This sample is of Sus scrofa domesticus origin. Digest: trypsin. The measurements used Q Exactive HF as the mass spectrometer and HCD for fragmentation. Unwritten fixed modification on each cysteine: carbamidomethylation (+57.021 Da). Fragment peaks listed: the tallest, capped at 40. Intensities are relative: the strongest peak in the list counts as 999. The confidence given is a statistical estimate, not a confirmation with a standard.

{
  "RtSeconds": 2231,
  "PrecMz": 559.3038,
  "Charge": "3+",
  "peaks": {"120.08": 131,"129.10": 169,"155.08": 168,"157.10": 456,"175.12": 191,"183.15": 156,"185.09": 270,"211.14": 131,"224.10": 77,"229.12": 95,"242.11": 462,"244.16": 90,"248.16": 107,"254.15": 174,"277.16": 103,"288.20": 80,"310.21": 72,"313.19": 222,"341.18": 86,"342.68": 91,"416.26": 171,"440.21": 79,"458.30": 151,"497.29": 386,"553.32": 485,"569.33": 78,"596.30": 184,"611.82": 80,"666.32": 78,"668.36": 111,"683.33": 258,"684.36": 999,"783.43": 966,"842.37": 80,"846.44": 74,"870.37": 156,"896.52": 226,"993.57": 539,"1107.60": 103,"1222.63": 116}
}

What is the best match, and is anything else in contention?
SPGVIDNPLVMHQLR (prob. 0.99)

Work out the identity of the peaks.
y1+ 175.12
y2+ 288.20
y3+ 416.26
y4+ 553.32
y4++ 277.16
y5+ 684.36
y5++ 342.68
y6+ 783.43
y7+ 896.52
y8+ 993.57
y8++ 497.29
y9+ 1107.60
y10+ 1222.63
y10++ 611.82
y11++ 668.36
b2+ 185.09
b3+ 242.11
b4+ 341.18
b7+ 683.33
b3-H2O+ 224.10
a2+ 157.10
a4+ 313.19
internal PG 155.08
internal PL-CO 183.15
internal PL 211.14
internal ID 229.12
internal PGV 254.15
internal PLV 310.21
internal IDNP 440.21
internal PGVIDN 596.30

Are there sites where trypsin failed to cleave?
No, none.

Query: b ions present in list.
b2, b3, b4 and b7.

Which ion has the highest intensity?
Identity of m/z 684.36: y5+ - the last 5 residues (MHQLR), charge 1+.

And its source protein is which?
Myosin-7 (MYH7, P79293), residues 680 to 694 (shared; other genes: 15).